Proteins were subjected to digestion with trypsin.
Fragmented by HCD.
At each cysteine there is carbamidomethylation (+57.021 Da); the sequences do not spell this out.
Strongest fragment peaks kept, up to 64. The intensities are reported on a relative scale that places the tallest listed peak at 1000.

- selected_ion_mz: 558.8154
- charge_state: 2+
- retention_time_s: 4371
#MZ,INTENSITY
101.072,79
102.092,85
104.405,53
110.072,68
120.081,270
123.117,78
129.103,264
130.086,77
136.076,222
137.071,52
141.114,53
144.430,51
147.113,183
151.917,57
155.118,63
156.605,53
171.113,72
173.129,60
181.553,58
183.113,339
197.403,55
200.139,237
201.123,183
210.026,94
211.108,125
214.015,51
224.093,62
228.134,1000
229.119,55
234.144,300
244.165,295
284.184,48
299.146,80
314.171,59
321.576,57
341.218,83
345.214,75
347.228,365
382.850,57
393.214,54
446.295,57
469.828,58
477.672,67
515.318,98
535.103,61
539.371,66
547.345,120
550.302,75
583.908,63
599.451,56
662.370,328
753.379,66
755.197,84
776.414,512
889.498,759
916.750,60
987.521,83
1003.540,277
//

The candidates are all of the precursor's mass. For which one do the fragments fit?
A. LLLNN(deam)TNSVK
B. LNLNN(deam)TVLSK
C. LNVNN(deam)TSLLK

Result: B, LNLNN(deam)TVLSK.

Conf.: 0.95
Marked peaks: 129.10 y1-H2O | 130.09 y1-NH3 | 147.11 y1 | 173.13 int. TV-CO | 183.11 int. TV-H2O | 200.14 a2 | 201.12 int. TV | 211.11 b2-NH3 | 228.13 b2 | 234.14 y2 | 341.22 b3 | 347.23 y3 | 446.30 y4 | 547.35 y5 | 550.30 parent-NH3++ | 662.37 y6 | 753.38 b7-NH3 | 776.41 y7 | 889.50 y8 | 1003.54 y9